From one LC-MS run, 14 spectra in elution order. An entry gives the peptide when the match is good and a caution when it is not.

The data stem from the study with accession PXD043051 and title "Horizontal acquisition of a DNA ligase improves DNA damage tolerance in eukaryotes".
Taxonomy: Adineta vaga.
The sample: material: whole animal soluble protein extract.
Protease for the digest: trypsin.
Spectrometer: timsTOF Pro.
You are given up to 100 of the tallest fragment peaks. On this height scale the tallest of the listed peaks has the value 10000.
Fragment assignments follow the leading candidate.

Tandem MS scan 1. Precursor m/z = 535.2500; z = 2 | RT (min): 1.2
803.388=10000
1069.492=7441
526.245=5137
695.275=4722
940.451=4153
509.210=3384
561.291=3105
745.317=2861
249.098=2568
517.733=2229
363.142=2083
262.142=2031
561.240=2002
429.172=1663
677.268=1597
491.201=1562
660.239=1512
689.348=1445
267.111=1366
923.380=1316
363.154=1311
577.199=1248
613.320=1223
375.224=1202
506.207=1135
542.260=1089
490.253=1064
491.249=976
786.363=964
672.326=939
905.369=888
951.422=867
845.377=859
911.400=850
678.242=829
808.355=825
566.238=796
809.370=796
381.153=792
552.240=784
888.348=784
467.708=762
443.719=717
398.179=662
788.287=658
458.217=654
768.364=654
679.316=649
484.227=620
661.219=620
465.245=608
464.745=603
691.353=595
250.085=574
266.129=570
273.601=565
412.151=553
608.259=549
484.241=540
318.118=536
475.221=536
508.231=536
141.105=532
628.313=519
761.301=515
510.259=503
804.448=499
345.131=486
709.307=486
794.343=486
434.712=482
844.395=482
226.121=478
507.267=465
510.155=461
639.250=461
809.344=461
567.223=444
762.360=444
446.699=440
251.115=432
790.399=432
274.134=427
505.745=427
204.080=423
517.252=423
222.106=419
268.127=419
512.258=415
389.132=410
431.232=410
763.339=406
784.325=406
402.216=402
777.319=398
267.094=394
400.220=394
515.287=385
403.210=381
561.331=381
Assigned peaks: y2 (262.142), y3 (375.224), y4 (490.253), y5 (561.291), y6 (689.348), y7 (803.388), y8 (940.451), b2 (267.111), b3 (381.153), b4 (509.210), b6 (695.275), b7 (808.355), b8 (923.380), y6-NH3 (672.326), y7-NH3 (786.363), b2-H2O (249.098), b3-H2O (363.142), b4-H2O (491.201), b6-H2O (677.268), b6-NH3 (678.242), b8-H2O (905.369), parent-H2O^2 (526.245), parent (1069.492), internal-NQAD (429.172)
Call: EHNQADIDK 0.99
Matched intensity: 55%
Measured neutral mass: 1068.485 Da
Residues whose order the peaks leave open: none

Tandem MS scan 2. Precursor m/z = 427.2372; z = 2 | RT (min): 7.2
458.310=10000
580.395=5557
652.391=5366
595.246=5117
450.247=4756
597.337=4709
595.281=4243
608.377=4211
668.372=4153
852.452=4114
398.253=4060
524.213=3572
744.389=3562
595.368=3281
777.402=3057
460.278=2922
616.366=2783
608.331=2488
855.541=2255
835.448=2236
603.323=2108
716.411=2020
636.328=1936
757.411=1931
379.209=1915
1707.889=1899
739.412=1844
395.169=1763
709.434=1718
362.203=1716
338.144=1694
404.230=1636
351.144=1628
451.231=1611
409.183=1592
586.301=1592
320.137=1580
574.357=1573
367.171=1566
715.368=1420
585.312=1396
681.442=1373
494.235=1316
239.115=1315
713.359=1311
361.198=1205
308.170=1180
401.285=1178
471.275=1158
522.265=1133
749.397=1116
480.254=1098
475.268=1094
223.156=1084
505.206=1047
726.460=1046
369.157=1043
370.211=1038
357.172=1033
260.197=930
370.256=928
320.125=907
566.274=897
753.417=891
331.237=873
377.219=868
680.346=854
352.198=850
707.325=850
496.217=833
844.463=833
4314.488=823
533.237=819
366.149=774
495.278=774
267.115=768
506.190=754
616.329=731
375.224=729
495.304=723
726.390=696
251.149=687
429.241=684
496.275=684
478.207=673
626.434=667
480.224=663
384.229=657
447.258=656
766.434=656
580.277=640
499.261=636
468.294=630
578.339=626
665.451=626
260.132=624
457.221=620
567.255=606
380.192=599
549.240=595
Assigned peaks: y3 (404.230), y4 (475.268), y5 (603.323), y6 (716.411), b2 (251.149), b3 (379.209), b4 (450.247), b5 (636.328), y5-NH3 (586.301), b3-H2O (361.198), a2 (223.156), a5 (608.331)
Call: HIQAWAK 0.90
Matched intensity: 13%
Measured neutral mass: 852.460 Da
Residues whose order the peaks leave open: A6-K7

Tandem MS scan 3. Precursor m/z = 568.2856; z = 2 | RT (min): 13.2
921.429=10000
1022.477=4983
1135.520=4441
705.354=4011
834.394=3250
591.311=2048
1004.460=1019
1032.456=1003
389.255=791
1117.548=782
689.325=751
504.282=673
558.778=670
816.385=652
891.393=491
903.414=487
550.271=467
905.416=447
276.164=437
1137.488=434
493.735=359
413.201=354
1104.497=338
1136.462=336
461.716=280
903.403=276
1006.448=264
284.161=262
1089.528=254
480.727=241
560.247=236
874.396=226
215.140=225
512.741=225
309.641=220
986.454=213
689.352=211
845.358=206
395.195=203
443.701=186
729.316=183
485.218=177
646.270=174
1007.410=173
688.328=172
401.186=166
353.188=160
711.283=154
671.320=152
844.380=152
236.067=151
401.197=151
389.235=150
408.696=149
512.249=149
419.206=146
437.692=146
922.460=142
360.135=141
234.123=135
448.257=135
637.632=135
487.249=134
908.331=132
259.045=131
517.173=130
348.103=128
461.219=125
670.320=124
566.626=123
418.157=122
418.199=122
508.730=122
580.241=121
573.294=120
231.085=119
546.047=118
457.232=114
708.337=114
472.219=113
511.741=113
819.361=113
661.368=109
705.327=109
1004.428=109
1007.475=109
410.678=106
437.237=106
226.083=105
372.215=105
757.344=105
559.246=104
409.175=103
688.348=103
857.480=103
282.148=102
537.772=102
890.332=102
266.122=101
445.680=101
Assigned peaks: y2 (276.164), y3 (389.255), y4 (504.282), y5 (591.311), y6 (705.354), y7 (834.394), y8 (921.429), y8^2 (461.219), y9 (1022.477), y9^2 (511.741), b2 (215.140), y4-NH3 (487.249), y5-H2O (573.294), y6-NH3 (688.328), y7-H2O (816.385), y7-H2O^2 (408.696), y8-H2O (903.414), y9-H2O (1004.460), b3-H2O (284.161), b4-H2O (413.201), b7-H2O (729.316), internal-SENS (418.157)
Call: LTSENSDLTR 0.99
Matched intensity: 60%
Measured neutral mass: 1134.557 Da
Residues whose order the peaks leave open: T9-R10

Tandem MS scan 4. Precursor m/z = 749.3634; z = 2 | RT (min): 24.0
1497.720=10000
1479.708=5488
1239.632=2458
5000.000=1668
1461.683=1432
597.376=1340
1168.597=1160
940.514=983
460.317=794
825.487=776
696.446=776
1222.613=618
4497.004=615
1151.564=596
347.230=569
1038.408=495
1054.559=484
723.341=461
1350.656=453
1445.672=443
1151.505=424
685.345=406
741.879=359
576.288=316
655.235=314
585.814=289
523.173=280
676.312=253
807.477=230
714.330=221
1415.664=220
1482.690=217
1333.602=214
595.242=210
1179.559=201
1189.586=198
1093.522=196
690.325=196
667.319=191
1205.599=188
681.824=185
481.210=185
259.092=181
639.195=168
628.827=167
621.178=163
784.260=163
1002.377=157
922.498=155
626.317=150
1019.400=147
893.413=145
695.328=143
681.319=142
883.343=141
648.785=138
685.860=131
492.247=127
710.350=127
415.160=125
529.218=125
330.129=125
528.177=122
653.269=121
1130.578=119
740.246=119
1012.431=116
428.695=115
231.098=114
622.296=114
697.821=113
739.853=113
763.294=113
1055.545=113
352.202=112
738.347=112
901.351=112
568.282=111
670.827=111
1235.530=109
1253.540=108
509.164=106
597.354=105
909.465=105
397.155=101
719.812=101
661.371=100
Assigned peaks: y3 (347.230), y4 (460.317), y5 (597.376), y6 (696.446), y7 (825.487), y8 (940.514), y9 (1054.559), y10 (1168.597), y11 (1239.632), b2 (259.092), b3 (330.129), b8 (901.351), b9 (1038.408), b10 (1151.505), b12^2 (676.312), y7-H2O (807.477), y8-H2O (922.498), y10-NH3 (1151.564), y10-NH3^2 (576.288), y11-NH3 (1222.613), y12-H2O (1350.656), b6-H2O (655.235), b7-H2O (784.260), b8-H2O (883.343), b11-NH3 (1235.530), b12-H2O (1333.602), a2 (231.098), parent (1497.720), internal-ANND (415.160)
Call: EEANNDEVHLTVK 0.99
Matched intensity: 57%
Measured neutral mass: 1496.712 Da
Residues whose order the peaks leave open: T11-V12

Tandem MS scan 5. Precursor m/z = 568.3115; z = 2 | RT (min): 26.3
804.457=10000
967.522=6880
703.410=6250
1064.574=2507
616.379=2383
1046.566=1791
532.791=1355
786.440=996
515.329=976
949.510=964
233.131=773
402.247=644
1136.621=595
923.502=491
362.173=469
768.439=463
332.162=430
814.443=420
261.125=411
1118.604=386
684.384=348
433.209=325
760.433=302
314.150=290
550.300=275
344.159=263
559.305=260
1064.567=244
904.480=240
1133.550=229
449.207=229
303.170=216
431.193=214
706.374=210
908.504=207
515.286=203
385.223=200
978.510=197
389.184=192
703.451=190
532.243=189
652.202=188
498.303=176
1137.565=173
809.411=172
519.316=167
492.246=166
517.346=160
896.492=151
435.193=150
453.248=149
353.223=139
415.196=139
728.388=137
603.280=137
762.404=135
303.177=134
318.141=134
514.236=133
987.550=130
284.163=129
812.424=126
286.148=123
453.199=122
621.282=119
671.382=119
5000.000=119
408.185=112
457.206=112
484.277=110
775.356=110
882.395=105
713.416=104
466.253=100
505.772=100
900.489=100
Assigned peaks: y2 (303.177), y3 (402.247), y4 (515.329), y5 (616.379), y6 (703.410), y7 (804.457), y8 (967.522), y9 (1064.574), y9^2 (532.791), b3 (332.162), b4 (433.209), b6 (621.282), y2-NH3 (286.148), y3-NH3 (385.223), y4-NH3 (498.303), y7-H2O (786.440), y8-H2O (949.510), y9-H2O (1046.566), b3-H2O (314.150), b4-H2O (415.196), b6-H2O (603.280), parent-H2O^2 (559.305), internal-PY-CO (233.131), internal-PY (261.125), internal-PYT-H2O (344.159), internal-PYT (362.173), internal-PYTS (449.207), internal-YTST (453.199)
Call: APYTSTIVQR 0.99
Matched intensity: 80%
Measured neutral mass: 1134.608 Da
Residues whose order the peaks leave open: Q9-R10

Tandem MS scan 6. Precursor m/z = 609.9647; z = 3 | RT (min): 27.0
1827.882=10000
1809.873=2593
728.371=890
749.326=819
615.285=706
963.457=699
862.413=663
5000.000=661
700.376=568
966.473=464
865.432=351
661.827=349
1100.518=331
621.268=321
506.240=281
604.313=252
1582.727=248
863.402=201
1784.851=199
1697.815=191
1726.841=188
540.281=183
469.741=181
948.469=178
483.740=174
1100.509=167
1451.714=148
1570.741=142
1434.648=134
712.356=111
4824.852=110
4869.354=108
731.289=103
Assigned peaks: y4 (506.240), y5 (621.268), y6 (749.326), y7 (862.413), y8 (963.457), y9 (1100.518), y13 (1570.741), y14 (1726.841), b5 (615.285), b6 (728.371), b7 (865.432), b8 (966.473), b8^2 (483.740), b9^2 (540.281), b10^2 (604.313), b11^2 (661.827), b13 (1582.727), b8-H2O (948.469), b12-NH3 (1434.648), a6 (700.376), parent (1827.882)
Call: TRDNQIHTLQDEMAR 0.99
Matched intensity: 79%
Measured neutral mass: 1826.872 Da
Residues whose order the peaks leave open: D3-Q5, E12-M13, A14-R15

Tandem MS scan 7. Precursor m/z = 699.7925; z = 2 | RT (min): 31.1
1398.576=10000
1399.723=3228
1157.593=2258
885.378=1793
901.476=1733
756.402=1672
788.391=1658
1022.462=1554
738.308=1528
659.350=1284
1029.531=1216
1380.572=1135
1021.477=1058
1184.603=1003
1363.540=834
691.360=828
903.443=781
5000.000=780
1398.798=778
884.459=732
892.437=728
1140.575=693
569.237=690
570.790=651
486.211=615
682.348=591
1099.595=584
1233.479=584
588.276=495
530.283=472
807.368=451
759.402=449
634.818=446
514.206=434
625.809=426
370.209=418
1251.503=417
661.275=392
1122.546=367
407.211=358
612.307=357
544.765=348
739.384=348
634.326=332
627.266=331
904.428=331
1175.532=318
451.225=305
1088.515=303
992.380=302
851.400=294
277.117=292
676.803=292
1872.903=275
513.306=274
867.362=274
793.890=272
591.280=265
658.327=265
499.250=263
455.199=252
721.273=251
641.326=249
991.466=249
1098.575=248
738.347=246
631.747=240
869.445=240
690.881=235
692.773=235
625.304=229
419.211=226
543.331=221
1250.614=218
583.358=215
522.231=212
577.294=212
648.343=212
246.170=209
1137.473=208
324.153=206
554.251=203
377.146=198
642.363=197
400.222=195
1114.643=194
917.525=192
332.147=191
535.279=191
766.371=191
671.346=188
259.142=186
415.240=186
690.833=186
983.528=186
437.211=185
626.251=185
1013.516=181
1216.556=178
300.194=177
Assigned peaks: y3 (407.211), y4 (522.231), y6 (738.308), y7 (885.378), y9 (1137.473), y9^2 (569.237), y10 (1251.503), y10^2 (626.251), b3 (377.146), b4 (514.206), b5 (661.275), b8 (992.380), y2-NH3 (259.142), y6-NH3 (721.273), y7-H2O (867.362), y10-H2O (1233.479), a4 (486.211), parent (1398.576)
Call: FNDHFSEDMTR 0.90
Matched intensity: 31%
Measured neutral mass: 1397.570 Da
Residues whose order the peaks leave open: S6-E7, M9-R11
Likely also present: LQQQIEQLQDR (2+), giving b3 (370.209), y5 (659.350), y6 (788.391), y7 (901.476), y8 (1029.531), y9 (1157.593)

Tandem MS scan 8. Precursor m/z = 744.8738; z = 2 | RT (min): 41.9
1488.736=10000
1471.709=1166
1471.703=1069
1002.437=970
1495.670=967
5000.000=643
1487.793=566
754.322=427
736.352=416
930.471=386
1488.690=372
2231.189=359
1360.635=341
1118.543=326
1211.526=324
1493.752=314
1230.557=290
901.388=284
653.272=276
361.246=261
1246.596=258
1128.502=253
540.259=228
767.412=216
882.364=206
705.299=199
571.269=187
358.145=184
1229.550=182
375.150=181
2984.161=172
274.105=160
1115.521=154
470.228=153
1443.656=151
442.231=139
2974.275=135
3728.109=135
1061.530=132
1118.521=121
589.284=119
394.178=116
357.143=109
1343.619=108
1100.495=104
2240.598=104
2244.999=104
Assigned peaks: y3 (361.246), y6 (767.412), y7 (930.471), y8 (1061.530), y9 (1118.543), y10 (1246.596), y11 (1360.635), b7 (882.364), b9 (1128.502), b10 (1229.550), y11-NH3 (1343.619), b6-NH3 (705.299), b10-H2O (1211.526), parent-NH3^2 (736.352), parent (1488.736)
Call: KNQGMYC[Carbamidomethyl]FVTLK 0.90
Matched intensity: 57%
Measured neutral mass: 1487.733 Da
Residues whose order the peaks leave open: F8-V9, L11-K12

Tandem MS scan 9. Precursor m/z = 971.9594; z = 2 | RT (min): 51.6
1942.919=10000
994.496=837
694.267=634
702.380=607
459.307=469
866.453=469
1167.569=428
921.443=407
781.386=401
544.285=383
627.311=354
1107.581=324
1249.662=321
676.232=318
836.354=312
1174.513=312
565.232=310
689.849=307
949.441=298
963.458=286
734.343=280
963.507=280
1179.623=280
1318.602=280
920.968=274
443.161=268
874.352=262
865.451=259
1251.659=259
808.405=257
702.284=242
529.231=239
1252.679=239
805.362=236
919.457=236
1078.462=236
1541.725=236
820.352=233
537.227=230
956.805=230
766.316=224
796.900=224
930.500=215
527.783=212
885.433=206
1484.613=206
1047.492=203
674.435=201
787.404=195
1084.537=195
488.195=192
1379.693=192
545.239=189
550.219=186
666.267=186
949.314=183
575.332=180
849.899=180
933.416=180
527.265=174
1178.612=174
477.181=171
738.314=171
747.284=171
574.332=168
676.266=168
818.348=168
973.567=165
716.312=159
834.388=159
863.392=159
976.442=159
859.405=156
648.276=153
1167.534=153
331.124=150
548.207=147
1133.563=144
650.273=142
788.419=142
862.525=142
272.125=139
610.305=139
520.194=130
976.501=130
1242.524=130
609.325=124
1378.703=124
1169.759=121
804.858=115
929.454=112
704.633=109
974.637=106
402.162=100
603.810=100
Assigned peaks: y4 (459.307), y5 (574.332), y7 (702.380), y8 (865.451), y9 (994.496), y10 (1107.581), y11 (1178.612), y12 (1249.662), y13 (1378.703), y13^2 (689.849), b4 (331.124), b5 (402.162), b6 (565.232), b7 (694.267), b9 (836.354), b10 (949.441), b11 (1078.462), b15 (1484.613), y9-H2O (976.501), y18-H2O^2 (919.457), b7-H2O (676.266), b8-H2O (747.284), a6 (537.227), parent-NH3^2 (963.458), parent (1942.919), internal-EAA (272.125)
Call: SGADAYEAALEYGADGVKR 0.99
Matched intensity: 54%
Measured neutral mass: 1941.904 Da
Residues whose order the peaks leave open: S1-D4, G13-A14, G16-R19

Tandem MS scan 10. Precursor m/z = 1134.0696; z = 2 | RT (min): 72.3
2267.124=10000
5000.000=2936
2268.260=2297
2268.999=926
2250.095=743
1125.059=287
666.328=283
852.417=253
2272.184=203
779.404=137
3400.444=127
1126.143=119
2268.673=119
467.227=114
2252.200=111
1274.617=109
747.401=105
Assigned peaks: y11 (1274.617), b4 (467.227), b6 (666.328), b7 (779.404), parent-H2O^2 (1125.059), parent (2267.124)
Call: SEHIQAIVDGLNHTMEFGLR 0.60
Measured neutral mass: 2266.125 Da

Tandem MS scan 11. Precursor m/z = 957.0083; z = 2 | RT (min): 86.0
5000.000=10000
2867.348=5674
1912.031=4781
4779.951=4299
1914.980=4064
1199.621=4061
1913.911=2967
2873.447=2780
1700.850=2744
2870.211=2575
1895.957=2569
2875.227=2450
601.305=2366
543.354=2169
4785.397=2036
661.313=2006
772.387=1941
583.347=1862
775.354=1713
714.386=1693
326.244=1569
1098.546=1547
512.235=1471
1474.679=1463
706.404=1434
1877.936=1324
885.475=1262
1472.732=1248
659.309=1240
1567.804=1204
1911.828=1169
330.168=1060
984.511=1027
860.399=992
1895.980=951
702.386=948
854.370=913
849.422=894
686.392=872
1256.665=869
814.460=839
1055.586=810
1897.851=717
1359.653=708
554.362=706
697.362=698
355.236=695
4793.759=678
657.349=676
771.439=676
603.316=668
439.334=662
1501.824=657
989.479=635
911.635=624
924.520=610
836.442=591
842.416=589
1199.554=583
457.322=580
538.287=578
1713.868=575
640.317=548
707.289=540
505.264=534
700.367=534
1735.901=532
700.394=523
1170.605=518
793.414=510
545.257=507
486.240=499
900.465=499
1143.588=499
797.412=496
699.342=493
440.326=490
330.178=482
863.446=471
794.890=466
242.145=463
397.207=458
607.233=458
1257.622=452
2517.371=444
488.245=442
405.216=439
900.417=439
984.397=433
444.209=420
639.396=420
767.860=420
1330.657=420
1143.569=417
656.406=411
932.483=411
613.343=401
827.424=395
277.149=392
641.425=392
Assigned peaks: y6 (661.313), y7 (775.354), y9 (989.479), y11 (1199.621), y12 (1330.657), y15^2 (836.442), y16^2 (900.465), b2 (242.145), b3 (355.236), b5 (583.347), b6 (714.386), b8 (924.520), y9-H2O^2 (486.240), y15-H2O^2 (827.424), b6-NH3 (697.362), b7-H2O (793.414), a6 (686.392)
Call: LQLLDMPLTLNPTGC[Carbamidomethyl]AR 0.90
Matched intensity: 15%
Measured neutral mass: 1912.002 Da
Residues whose order the peaks leave open: L4-D5, P7-L8, T9-L10, P12-R17

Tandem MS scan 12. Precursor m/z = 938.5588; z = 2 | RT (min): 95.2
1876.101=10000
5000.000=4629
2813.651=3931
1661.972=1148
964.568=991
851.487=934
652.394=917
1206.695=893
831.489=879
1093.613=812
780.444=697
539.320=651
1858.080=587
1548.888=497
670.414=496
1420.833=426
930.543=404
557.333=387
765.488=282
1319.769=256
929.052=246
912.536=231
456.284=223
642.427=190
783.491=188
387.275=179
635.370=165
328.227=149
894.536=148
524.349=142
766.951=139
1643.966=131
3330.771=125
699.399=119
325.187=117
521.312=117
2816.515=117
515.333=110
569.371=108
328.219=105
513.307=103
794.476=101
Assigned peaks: y3 (387.275), y4 (515.333), y5 (652.394), y6 (780.444), y7 (851.487), y8 (964.568), y9 (1093.613), y10 (1206.695), y11 (1319.769), y12 (1420.833), y13 (1548.888), y14 (1661.972), y14^2 (831.489), b3 (328.219), b4 (456.284), b5 (557.333), b6 (670.414), b7 (783.491), b8 (912.536), y5-NH3 (635.370), y14-H2O (1643.966), b5-H2O (539.320), b7-H2O (765.488), b8-H2O (894.536), parent (1876.101)
Call: TILQTIIEIAQHQVIR 0.99
Matched intensity: 66%
Measured neutral mass: 1875.103 Da
Residues whose order the peaks leave open: T1-I2, V14-R16

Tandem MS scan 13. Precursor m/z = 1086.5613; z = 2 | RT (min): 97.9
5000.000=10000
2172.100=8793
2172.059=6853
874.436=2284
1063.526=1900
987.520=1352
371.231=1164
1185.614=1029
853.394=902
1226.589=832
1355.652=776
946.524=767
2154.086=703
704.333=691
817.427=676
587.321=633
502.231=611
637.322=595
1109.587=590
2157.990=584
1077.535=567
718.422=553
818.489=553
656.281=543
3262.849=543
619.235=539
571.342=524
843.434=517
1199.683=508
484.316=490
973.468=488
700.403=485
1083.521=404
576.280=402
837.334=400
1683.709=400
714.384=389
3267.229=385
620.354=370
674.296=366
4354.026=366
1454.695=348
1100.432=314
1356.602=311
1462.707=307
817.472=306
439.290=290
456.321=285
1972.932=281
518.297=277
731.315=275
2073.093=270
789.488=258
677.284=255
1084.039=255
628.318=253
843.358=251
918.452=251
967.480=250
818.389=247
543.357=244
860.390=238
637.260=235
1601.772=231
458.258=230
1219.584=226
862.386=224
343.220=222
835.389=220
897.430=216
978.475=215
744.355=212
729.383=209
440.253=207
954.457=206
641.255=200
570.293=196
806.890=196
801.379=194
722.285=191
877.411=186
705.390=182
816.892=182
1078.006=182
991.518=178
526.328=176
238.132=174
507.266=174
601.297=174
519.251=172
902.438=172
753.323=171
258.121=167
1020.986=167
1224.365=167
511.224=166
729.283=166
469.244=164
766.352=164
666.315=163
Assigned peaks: y5 (576.280), y6 (704.333), y7 (817.427), y8 (874.436), y9 (987.520), y11 (1199.683), b6 (674.296), b7 (860.390), b8 (973.468), b10 (1185.614), b6-H2O (656.281), b7-NH3 (843.358)
Call: TDESLQWLLVIGIQAQDSR 0.90
Matched intensity: 14%
Measured neutral mass: 2171.108 Da
Residues whose order the peaks leave open: T1-Q6, L9-V10, A15-R19

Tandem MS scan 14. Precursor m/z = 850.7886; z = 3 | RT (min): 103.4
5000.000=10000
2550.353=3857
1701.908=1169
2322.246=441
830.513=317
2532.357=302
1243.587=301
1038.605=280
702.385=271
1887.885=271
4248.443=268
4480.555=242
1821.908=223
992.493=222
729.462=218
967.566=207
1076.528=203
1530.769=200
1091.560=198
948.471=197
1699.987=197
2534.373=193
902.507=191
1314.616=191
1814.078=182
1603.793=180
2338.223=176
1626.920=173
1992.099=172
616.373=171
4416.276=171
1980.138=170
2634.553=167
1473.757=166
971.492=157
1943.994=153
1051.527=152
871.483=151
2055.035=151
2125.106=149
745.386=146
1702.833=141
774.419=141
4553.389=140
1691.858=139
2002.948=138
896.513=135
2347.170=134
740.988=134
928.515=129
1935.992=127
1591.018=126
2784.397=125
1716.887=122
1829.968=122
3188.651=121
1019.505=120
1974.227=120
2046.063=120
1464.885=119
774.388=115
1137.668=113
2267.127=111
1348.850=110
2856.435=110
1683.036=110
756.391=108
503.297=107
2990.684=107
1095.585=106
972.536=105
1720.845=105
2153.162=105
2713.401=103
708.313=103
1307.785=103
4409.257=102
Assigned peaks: y5 (503.297), y6 (616.373), y7 (729.462), y8 (830.513), y9 (967.566), y10 (1038.605), y11 (1137.668), y13 (1307.785), y16 (1626.920), y17^2 (871.483), y19 (1992.099), y22 (2322.246), b11 (1243.587), b12 (1314.616), b16 (1720.845), b17 (1821.908), b16-H2O (1702.833), parent (2550.353)
Call: IDLGC[Carbamidomethyl]HIDGYVAVVAHTLIVGATR 0.90
Matched intensity: 27%
Measured neutral mass: 2549.344 Da
Residues whose order the peaks leave open: I1-D2, L3-C5, H6-I7, G9-V11, V20-R24